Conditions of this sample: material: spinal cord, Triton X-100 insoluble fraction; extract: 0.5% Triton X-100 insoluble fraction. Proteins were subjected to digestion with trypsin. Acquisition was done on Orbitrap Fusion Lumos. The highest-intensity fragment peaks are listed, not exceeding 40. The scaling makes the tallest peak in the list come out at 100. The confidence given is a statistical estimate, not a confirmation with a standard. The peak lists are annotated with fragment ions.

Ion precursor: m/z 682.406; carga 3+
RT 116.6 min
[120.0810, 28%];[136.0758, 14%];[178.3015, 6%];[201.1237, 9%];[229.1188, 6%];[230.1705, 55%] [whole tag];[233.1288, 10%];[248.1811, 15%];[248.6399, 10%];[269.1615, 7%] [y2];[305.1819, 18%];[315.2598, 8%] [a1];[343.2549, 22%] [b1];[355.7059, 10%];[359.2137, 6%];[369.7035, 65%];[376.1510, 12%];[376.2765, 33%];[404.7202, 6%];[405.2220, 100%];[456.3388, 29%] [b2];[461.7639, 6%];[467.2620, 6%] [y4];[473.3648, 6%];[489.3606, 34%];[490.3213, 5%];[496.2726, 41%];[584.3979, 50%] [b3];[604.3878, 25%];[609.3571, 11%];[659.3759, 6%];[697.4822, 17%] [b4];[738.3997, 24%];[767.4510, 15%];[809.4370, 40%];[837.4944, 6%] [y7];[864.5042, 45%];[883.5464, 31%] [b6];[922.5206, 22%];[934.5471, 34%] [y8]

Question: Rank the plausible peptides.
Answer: [TMT6plex]-LLQLADIDPTLRPTHL
Est. probability: 99%
Alternatives: none found

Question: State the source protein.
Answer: Dimethyladenosine transferase 1, mitochondrial (Tfb1m, Q8JZM0), residues 280 to 295.

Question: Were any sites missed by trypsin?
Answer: No site was missed.

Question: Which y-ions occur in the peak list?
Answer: y2, y4, y7 and y8.